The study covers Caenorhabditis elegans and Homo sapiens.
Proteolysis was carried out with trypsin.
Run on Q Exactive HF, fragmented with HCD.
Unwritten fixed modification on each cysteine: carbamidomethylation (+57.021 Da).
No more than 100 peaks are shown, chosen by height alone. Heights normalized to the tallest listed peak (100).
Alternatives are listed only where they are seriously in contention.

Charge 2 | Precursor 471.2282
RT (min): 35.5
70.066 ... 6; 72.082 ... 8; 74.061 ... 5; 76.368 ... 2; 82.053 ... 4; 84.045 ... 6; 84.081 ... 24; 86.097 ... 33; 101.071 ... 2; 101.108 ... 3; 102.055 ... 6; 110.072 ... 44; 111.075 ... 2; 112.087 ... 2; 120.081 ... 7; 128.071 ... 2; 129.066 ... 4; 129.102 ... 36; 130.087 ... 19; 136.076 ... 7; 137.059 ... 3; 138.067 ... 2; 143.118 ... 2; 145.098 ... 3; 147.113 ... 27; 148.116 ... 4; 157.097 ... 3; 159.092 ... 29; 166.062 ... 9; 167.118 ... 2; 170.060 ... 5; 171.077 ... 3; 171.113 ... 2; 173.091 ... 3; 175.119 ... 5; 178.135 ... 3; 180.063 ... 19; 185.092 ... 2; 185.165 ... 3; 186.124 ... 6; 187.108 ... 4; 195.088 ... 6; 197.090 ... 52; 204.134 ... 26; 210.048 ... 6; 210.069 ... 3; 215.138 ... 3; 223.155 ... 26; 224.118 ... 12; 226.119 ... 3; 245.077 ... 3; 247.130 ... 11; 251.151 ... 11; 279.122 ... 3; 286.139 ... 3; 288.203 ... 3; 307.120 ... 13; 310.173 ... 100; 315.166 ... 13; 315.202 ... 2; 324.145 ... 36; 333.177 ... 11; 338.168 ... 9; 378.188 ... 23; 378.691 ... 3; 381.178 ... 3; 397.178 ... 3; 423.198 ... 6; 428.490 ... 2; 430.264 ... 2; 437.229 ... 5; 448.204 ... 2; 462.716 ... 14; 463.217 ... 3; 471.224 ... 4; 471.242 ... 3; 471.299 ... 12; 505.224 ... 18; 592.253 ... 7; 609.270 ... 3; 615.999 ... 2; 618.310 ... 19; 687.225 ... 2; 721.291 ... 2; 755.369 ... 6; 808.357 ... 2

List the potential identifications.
{"WHIGDEGK": 0.99}

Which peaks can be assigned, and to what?
147.113 is y1 | 204.134 is y2 | 333.177 is y3 | 448.204 is y4 | 505.224 is y5 | 618.310 is y6 | 755.369 is y7 | 378.188 is y7^2+ | 324.145 is b2 | 437.229 is b3 | 129.102 is y1-H2O | 130.087 is y1-NH3 | 186.124 is y2-H2O | 187.108 is y2-NH3 | 315.166 is y3-H2O | 462.716 is parent-NH3^2+ | 471.224 is parent^2+ | 143.118 is int. IG-CO | 171.113 is int. IG | 223.155 is int. HI-CO | 245.077 is int. DE | 251.151 is int. HI | 286.139 is int. IGD | 423.198 is int. HIGD | 84.045 is imm E-H2O | 84.081 is imm K-NH3 | 86.097 is imm L/I | 101.108 is imm K | 102.055 is imm E | 110.072 is imm H | 159.092 is imm W | 111.075 is imm H isotope | 148.116 is y1 isotope | 378.691 is y7^2+ isotope | 463.217 is parent-NH3^2+ isotope

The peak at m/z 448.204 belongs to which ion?
Peak at m/z 448.204, assigned y4: the last 4 residues (DEGK), charge 1+.

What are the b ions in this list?
b2 and b3.